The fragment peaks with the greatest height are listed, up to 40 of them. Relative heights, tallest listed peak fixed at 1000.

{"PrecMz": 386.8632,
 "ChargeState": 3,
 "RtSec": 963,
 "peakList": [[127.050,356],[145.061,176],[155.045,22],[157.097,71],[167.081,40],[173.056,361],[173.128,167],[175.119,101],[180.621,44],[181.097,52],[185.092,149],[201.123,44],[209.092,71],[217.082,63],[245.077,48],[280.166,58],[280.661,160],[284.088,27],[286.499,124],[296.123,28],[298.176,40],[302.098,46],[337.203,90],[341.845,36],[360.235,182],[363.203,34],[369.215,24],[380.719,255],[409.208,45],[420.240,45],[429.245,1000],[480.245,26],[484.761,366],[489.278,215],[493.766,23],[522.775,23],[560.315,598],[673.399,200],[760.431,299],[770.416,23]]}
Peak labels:
ion	m/z
y1	175.119
y3	360.235
y3++	180.621
y4	489.278
y5	560.315
y5++	280.661
y6	673.399
y6++	337.203
y7	760.431
y7++	380.719
y8++	429.245
y8+++	286.499
y9++	493.766
b2	173.056
b3	302.098
y8-H2O++	420.240
y9-H2O++	484.761
b2-H2O	155.045
b3-H2O	284.088
a2	145.061
internal-PS-CO	157.097
internal-PS-H2O	167.081
internal-SI-CO	173.128
internal-PS	185.092
internal-SI	201.123
internal-DE-CO	217.082
internal-DE	245.077
internal-PSI-H2O	280.166
internal-PSI	298.176
internal-PSIA	369.215
Peptide call: GDEPSIAEGKR
How sure: confident, 99%
Chemical formula: C47H79N15O19
Matched intensity: 88%
Bond coverage: 8 of 10
Neutral mass: 1157.568 Da
Residues the ladder does not order: G1-D2, G9-K10

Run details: Experimental condition: run type: standard. Fragmentation technique: HCD. No biological sample was used; the peptides were synthesised.